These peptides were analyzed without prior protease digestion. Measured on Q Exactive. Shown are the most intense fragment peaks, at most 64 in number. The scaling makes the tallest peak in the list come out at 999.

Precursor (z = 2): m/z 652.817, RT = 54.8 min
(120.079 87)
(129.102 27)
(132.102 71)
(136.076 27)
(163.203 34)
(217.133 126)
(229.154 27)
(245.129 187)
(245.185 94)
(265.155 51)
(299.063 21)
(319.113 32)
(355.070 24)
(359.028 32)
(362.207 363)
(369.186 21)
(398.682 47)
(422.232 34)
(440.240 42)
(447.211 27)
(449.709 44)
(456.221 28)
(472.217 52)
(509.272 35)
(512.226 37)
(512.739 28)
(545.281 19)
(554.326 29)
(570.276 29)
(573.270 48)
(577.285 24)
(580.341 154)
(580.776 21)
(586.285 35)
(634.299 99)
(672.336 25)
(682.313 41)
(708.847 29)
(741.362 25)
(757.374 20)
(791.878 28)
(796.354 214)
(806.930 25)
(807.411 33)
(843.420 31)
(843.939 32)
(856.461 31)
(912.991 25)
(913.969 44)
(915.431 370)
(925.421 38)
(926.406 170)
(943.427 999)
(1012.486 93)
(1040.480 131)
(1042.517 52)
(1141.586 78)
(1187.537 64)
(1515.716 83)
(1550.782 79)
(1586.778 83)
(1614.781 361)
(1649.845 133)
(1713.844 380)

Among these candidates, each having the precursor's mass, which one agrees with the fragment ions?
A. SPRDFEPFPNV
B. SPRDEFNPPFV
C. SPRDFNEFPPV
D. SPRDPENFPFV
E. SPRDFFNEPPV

It is D, SPRDPENFPFV.

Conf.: secure
Peak labels: y2 at 265.155; y3 at 362.207; y4 at 509.272; b4 at 456.221; b6 at 682.313; b7 at 796.354; b7++ at 398.682; b8 at 943.427; b8++ at 472.217; b9 at 1040.480; b10 at 1187.537; b8-H2O at 925.421; b8-NH3 at 926.406; b9-NH3++ at 512.226; a8 at 915.431; a9 at 1012.486; int FP-CO at 217.133; int FP at 245.129; int PRD at 369.186; imm(F) at 120.079